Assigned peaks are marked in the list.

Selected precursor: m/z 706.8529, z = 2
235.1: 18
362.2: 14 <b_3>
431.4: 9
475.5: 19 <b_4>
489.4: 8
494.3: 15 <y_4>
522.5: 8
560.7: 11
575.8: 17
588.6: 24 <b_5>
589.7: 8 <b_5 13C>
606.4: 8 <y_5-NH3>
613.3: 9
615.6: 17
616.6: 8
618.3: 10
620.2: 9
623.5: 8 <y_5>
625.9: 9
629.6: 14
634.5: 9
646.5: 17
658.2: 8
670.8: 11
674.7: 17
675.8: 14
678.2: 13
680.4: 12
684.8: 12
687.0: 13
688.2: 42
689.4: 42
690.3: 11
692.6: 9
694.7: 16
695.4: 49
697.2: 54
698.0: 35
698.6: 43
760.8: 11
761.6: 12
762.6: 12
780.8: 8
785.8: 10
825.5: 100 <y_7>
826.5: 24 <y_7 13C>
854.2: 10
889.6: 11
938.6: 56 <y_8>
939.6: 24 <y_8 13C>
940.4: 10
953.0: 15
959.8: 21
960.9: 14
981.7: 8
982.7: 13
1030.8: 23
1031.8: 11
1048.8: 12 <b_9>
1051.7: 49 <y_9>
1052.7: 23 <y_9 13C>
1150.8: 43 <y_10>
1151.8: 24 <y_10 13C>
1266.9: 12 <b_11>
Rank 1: YVVLLDSEEM(+15.99)AK, 99%
PTMs: oxidation on M10
Formula: C62H101N13O22S
Theoretical neutral mass: 1411.6905 Da
Mass error: +0.5 ppm
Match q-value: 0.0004

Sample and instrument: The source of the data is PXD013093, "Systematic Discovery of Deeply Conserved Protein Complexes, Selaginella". Species sampled: Selaginella moellendorffii. Sample details: run type: fraction series; material: green tissue; extract: native protein extract, size exclusion chromatography; fraction: SEC fraction 03. The peptides result from digestion with trypsin. Analysis was carried out on Orbitrap Fusion Lumos. Fragment tolerance: 0.5 m/z.